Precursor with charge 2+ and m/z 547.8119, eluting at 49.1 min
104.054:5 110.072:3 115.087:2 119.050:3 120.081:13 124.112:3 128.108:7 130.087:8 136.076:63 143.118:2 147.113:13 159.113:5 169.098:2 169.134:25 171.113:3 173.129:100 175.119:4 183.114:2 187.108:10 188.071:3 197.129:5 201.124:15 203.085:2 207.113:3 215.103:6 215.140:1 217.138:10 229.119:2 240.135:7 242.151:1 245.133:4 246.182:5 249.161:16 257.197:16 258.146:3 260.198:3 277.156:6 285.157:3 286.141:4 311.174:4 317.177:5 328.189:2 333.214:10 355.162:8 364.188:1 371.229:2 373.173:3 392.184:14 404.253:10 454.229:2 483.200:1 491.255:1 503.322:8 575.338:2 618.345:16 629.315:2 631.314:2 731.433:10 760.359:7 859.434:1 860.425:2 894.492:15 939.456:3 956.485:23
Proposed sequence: SIYLDVASVK 0.99
PTMs: none; Elemental formula: C50H83N11O16; Error: +6.7 ppm; Share of listed intensity explained: 67%; Backbone bonds with an ion: 8 of 9; Neutral mass: 1093.609 Da; Residues whose order the peaks leave open: S1-I2
Peaks accounted for: a2 = 173.13, imm(Y) = 136.08, int. IY-CO = 249.16, y6 = 618.35, y8 = 894.49, b2 = 201.12, int. YLD = 392.18, y1 = 147.11, y3 = 333.21, y7 = 731.43, y4 = 404.25, int. SV = 187.11, y5 = 503.32, y1-NH3 = 130.09, int. VAS-H2O = 240.14, int. IY = 277.16, int. DV = 215.10, int. SV-CO = 159.11, y2 = 246.18, int. DVA = 286.14, int. VA = 171.11, int. VAS = 258.15, int. DVAS = 373.17, int. LD = 229.12, int. VA-CO = 143.12, int. SV-H2O = 169.10, b2-H2O = 183.11, int. LDV = 328.19, b3 = 364.19

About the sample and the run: Conditions of this sample: material: cell pellet. Cleaved with trypsin. The mass spectrometer used for acquisition was Q Exactive.